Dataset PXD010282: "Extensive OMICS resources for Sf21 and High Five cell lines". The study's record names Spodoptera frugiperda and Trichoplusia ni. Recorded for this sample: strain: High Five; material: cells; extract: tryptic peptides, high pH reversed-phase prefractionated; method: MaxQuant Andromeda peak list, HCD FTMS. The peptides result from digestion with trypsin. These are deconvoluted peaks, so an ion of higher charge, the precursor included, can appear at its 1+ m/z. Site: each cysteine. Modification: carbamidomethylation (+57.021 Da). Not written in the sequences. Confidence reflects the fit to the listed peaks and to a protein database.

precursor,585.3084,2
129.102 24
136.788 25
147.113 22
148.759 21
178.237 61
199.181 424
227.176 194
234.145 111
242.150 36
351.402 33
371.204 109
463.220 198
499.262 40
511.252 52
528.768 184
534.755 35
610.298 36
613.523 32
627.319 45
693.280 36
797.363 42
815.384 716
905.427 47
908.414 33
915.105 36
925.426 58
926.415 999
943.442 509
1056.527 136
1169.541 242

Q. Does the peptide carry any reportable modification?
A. Modifications to report: none.

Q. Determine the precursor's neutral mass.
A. 1168.602 Da, i.e. (m/z − 1.00728) × 2.

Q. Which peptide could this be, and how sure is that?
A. ILQGMQQHSK, confident, 99%

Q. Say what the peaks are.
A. 129.102 -> y1-H2O; 147.113 -> y1; 199.181 -> a2; 227.176 -> b2; 234.145 -> y2; 242.150 -> LQ internal; 371.204 -> y3; 463.220 -> y8-H2O++; 499.262 -> y4; 528.768 -> y9++; 610.298 -> y5-NH3; 627.319 -> y5; 815.384 -> y7; 925.426 -> y8-H2O; 926.415 -> y8-NH3; 943.442 -> y8; 1056.527 -> y9

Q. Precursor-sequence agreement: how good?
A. m/z calculated: 585.3084. Resulting error: 0.0 ppm.

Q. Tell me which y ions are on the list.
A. y1, y2, y3, y4, y5, y7, y8 and y9.

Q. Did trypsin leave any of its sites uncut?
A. No missed sites.

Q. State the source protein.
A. Stress-induced-phosphoprotein 1 (LOC118265050, A0A9R0CYE0, Spodoptera frugiperda), residues 437 to 446 (other genes whose proteins hold it: 2).